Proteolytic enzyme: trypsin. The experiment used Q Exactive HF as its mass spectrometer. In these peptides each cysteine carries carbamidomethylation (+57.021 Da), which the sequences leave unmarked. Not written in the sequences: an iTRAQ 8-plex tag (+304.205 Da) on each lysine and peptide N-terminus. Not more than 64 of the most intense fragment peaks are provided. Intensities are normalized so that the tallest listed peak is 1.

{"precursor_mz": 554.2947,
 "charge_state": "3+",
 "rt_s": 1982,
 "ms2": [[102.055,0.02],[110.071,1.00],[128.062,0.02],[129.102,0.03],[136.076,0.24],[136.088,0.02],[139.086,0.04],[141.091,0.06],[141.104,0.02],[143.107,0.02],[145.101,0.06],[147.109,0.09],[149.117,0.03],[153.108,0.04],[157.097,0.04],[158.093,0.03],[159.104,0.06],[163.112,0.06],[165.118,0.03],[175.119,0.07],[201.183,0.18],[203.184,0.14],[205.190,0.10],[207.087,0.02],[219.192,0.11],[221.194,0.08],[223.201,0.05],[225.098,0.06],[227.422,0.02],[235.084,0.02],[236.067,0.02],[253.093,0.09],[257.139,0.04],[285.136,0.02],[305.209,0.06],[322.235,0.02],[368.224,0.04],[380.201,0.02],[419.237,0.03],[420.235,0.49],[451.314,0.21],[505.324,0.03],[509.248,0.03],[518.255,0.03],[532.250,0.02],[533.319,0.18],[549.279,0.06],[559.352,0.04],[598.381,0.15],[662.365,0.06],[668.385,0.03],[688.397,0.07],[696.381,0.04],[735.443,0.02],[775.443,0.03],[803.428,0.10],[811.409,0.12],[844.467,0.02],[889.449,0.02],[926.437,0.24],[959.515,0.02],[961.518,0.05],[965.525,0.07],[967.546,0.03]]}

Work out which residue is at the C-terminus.
K = lysine.

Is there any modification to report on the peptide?
No, there is none to report.

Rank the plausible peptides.
DLYDDHFK 99%

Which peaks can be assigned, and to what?
imm. H = 110.071, imm. Y = 136.076, int DH-28 = 225.098, int DH = 253.093, intact tag = 305.209, y3(2+) = 368.224, b1 = 420.235, y1 = 451.314, a2 = 505.324, b6(2+) = 532.250, b2 = 533.319, y2 = 598.381, a3 = 668.385, b3 = 696.381, y3 = 735.443, b4 = 811.409, b5 = 926.437
Probable co-eluting peptide: DELLSAR, charge 2, m/z 554.32; its peaks: y1 = 175.119, b2 = 549.279, y5 = 559.352, b3 = 662.365, y6 = 688.397, b4 = 775.443